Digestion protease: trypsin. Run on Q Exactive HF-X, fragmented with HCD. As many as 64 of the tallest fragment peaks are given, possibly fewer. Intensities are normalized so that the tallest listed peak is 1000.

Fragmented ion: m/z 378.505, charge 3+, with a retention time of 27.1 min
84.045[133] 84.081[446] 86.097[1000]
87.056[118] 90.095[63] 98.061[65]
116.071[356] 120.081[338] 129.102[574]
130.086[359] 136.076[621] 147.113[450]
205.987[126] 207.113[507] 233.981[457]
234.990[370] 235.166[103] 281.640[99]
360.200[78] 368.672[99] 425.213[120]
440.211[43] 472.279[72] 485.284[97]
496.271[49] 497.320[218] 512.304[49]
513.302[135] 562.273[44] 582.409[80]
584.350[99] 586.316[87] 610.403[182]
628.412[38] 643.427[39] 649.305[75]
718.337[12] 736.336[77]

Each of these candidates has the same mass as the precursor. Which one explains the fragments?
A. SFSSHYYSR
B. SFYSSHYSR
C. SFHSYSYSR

B. b and y ions with a match: 1 for A, 6 for B and 1 for C.

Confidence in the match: very high, 98%
Ion assignments: {"425.213": "y(3)", "562.273": "y(4)", "281.640": "y(4)²⁺", "649.305": "y(5)", "736.336": "y(6)", "368.672": "y(6)²⁺", "207.113": "a(2)", "120.081": "Imm-F", "136.076": "Imm-Y"}